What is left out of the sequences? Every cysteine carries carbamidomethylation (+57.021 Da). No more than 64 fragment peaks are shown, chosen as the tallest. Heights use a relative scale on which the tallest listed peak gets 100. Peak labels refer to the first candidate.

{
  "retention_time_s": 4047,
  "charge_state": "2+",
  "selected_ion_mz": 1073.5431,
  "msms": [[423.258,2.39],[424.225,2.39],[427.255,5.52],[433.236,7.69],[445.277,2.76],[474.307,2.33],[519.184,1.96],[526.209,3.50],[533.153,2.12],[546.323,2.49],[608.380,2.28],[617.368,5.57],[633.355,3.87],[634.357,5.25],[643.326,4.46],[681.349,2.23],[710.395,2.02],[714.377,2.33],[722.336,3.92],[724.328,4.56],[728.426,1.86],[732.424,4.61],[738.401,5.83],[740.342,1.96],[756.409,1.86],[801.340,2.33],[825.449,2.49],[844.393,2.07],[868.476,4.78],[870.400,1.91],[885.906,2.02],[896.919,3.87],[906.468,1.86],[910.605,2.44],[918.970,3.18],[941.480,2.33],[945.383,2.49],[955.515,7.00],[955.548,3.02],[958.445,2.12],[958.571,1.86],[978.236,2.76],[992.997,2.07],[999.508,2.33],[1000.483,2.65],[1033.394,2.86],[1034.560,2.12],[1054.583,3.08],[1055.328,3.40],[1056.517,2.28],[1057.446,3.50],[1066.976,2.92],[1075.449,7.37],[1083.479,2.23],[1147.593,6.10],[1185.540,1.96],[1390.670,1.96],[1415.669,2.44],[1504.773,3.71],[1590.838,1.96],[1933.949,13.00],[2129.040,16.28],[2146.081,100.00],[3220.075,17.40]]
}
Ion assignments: {"p": 2146.081, "y18": 1933.949, "y4": 433.236, "y11": 1147.593, "b7-H2O": 738.401, "b4": 427.255, "y7": 732.424, "b6": 643.326, "y6": 633.355, "y5": 546.323, "b9": 999.508, "y13": 1390.670, "b7": 756.409}
Peptide call: LVVDESLNEDNSVVSLSQAK
P(correct): 90%
Close rivals: nothing close
Modifications: none
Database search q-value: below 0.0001
Residues whose order the peaks leave open: L1-V2, V3-D4, E5-S6, N8-E9, D10-V13, S17-K20

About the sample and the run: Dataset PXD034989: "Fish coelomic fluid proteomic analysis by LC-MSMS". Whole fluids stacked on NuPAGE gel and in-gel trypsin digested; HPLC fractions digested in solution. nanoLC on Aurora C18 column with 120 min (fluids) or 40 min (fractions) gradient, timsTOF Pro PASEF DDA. Proteins were subjected to digestion with trypsin. MS used: timsTOF Pro.